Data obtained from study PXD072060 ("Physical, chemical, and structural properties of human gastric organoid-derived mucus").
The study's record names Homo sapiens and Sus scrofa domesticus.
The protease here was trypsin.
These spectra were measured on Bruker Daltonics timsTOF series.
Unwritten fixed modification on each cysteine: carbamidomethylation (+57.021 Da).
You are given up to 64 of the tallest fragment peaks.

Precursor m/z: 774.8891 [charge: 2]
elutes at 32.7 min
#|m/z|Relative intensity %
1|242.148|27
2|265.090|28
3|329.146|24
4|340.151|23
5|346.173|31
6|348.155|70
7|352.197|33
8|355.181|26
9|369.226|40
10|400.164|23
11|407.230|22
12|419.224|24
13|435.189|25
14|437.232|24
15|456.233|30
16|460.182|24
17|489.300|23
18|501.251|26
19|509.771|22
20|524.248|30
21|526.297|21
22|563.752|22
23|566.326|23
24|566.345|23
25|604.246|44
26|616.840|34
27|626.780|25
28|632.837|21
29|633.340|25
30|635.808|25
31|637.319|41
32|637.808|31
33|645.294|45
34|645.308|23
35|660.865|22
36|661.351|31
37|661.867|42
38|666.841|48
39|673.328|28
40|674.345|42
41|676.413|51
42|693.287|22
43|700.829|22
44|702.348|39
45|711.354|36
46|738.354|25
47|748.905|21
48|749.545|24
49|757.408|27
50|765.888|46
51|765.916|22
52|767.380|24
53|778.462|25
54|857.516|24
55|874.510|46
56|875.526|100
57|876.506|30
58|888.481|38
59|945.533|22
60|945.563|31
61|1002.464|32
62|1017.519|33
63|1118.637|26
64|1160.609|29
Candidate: LYSAIHDFGFHNK - weak, 60%
Peaks accounted for: 765.888 is precursor-H2O^2, 346.173 is b3-H2O, 635.808 is b11-H2O^2